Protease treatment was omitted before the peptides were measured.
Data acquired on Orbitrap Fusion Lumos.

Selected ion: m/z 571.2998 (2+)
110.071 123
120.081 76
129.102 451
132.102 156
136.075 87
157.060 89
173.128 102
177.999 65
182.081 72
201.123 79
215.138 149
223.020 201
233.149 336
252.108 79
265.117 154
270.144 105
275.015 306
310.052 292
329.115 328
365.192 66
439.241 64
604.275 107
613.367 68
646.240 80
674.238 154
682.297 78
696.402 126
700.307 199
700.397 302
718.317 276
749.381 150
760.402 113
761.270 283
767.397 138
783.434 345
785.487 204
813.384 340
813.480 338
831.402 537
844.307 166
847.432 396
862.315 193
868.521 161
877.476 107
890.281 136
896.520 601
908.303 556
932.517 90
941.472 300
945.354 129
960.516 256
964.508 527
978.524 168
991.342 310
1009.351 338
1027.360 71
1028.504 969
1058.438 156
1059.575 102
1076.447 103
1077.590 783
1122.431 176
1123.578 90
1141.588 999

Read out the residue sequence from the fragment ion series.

The precursor's neutral mass is 1140.585 Da, given m/z 571.2998 and charge 2+.

y ladder, starting at 19.018 for water plus a proton, read from the C-terminus:
y1 182.081: +163.063 = Y
y2 329.115: +147.034 = M(+15.99)
y(n) 813.384: +484.269 = an unresolved gap
y(n) 941.472: +128.088 = K
y(n) 1028.504: +87.032 = S
Last y ion to MH+: 113.09 = L/I

Stepping through the b ions from the N-terminus, beginning from a proton (1.007):
b2 201.123: +200.116 = a gap, perhaps L/I + S, or T + V
b(n) 700.397: +499.274 = an unresolved gap
b(n) 813.480: +113.083 = L/I
b(n) 960.516: +147.036 = M(+15.99)
Step from the final b ion to the whole peptide (MH+ - H2O): 163.07 = Y

Across the two ladders, b 700.397 to the complement of y 813.384: 371.18 = an unresolved gap

What the steps support is LSK[gap 371.18]LM(+15.99)Y; they leave the rest open. Mass does not tell L from I, so L stands for either.

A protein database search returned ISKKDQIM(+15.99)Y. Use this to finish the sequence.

371.18: KDQ, 371.180 by calculation
Whole peptide: calculated 1140.585 Da, measured 1140.585.

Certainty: very strong, 99%
Fragment annotation:
y1 +Y 182.081
y2 +M(+15.99) 329.115
y6 813.384
y7 +K 941.472
y8 +S 1028.504
b2 +IS 201.123
b6 700.397
b7 +I 813.480
b8 +M(+15.99) 960.516
y2-64 265.117
y6-64 749.381
y7-64 877.476
y8-64 964.508
b8-64 896.520
a2 173.128
a7 785.487
a8 932.517
prec 1141.588
Y immonium 136.075